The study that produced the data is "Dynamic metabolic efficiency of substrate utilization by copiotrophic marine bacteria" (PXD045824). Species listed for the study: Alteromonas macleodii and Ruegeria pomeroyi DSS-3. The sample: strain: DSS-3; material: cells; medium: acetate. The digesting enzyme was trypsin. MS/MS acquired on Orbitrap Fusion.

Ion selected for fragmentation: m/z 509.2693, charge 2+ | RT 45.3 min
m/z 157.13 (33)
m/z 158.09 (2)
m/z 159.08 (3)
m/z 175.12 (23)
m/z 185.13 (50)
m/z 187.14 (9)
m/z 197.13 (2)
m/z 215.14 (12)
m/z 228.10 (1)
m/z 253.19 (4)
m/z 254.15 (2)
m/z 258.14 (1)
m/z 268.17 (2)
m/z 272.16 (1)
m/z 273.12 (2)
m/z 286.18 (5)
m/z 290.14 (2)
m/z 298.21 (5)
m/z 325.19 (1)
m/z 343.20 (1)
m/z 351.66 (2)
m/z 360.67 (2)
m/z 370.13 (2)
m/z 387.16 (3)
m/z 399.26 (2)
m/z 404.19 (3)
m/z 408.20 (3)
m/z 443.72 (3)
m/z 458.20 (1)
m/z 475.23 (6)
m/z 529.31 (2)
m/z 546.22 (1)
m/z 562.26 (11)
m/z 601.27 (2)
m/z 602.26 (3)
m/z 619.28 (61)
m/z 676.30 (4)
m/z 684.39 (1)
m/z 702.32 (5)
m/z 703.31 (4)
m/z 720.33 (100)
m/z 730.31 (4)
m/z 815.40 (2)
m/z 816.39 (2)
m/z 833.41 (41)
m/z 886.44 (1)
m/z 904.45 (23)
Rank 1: IAITGSANDR (0.99)
Chemical formula: C41H72N14O16
Calculated monoisotopic mass: 1016.5251 Da
Error: -1.0 ppm
Explained intensity: 95%
Species: Ruegeria pomeroyi
Residues whose order the peaks leave open: none
Fragment annotation: 175.12 -> y1; 290.14 -> y2; 404.19 -> y3; 475.23 -> y4; 562.26 -> y5; 619.28 -> y6; 720.33 -> y7; 360.67 -> y7^2+; 833.41 -> y8; 904.45 -> y9; 185.13 -> b2; 298.21 -> b3; 399.26 -> b4; 158.09 -> y1-17; 273.12 -> y2-17; 387.16 -> y3-17; 458.20 -> y4-17; 601.27 -> y6-18; 602.26 -> y6-17; 702.32 -> y7-18; 703.31 -> y7-17; 351.66 -> y7-18^2+; 815.40 -> y8-18; 816.39 -> y8-17; 408.20 -> y8-18^2+; 886.44 -> y9-18; 443.72 -> y9-18^2+; 157.13 -> a2; 159.08 -> int(TG); 187.14 -> int(IT-28); 197.13 -> int(IT-18); 215.14 -> int(IT); 254.15 -> int(ITG-18); 268.17 -> int(AIT-18); 272.16 -> int(ITG); 286.18 -> int(AIT); 343.20 -> int(AITG)